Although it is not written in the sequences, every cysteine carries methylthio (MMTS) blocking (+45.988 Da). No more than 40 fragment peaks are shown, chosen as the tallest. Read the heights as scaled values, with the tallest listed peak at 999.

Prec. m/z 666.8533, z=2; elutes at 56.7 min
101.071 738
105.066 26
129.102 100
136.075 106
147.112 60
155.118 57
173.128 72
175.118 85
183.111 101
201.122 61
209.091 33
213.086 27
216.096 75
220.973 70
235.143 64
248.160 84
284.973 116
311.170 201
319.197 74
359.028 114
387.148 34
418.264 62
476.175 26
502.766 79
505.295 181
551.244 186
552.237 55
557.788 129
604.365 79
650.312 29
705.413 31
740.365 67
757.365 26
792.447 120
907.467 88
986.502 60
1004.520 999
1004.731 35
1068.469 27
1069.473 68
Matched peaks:
147.112 y1 +K
248.160 y2 +T
319.197 y3 +A
418.264 y4 +V
505.295 y5 +S
604.365 y6 +V
705.413 y7 +T
792.447 y8 +S
907.467 y9 +D
1004.520 y10 +P
502.766 y10++
201.122 b2 +LS
129.102 y1-H2O
986.502 y10-H2O
557.788 y11-H2O++
183.111 b2-H2O
311.170 b3-H2O
173.128 a2
213.086 int. PD
216.096 int. SQ
101.071 immonium Q
Interpretation: LSQPDSTVSVATK [99%]
PTMs: none
Chemical formula: C56H97N15O22
Calculated monoisotopic mass: 1331.6933 Da
Precursor error: -0.9 ppm
Explained intensity: 74%
Bonds covered: 11 of 12
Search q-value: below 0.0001
From protein: Probable serine/threonine-protein kinase HSL1 (HSL1, P34244)
Residues: 56-68
Taxon: Saccharomyces cerevisiae
Observed mass: 1331.692 Da
Order taken from the database: L1-S2

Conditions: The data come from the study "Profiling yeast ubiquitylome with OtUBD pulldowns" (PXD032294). Organism(s): Saccharomyces cerevisiae. Sample conditions: material: whole cell lysate, affinity pulldown eluate; medium: YPD; time: mid-exponential phase. Proteins were digested with trypsin. Data were collected on Q Exactive.